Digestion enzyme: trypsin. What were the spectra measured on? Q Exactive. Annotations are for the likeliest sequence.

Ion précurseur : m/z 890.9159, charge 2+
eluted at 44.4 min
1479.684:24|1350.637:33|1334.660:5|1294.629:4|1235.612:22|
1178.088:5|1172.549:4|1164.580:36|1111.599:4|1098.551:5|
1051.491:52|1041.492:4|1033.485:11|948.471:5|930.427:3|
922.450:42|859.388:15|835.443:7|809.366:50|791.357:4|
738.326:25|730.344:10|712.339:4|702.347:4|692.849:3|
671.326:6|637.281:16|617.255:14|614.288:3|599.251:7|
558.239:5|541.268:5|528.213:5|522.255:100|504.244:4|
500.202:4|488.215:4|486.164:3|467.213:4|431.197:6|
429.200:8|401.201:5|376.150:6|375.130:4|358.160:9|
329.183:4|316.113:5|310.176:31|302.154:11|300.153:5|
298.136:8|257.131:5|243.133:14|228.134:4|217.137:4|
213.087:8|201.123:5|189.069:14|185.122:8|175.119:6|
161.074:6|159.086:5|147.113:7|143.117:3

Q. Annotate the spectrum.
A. y1 at 147.113, y2 at 310.176, y4 at 522.255, y5 at 637.281, y6 at 738.326, y7 at 809.366, y8 at 922.450, y9 at 1051.491, y10 at 1164.580, y11 at 1235.612, y12 at 1350.637, y13 at 1479.684, b2 at 189.069, b3 at 302.154, b4 at 431.197, b6 at 617.255, b7 at 730.344, b8 at 859.388, y4-H2O at 504.244, y7-H2O at 791.357, y9-H2O at 1033.485, b5-H2O at 528.213, b6-H2O at 599.251, b7-H2O at 712.339, a2 at 161.074, a7 at 702.347, int. DP at 213.087, int. IE at 243.133, int. DAL at 300.153, int. EDA at 316.113, int. IED at 358.160, int. PDY at 376.150, int. IATD at 401.201, int. IEDA at 429.200

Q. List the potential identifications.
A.
#1 GMIEDALEIATDPDYK | very high, 99%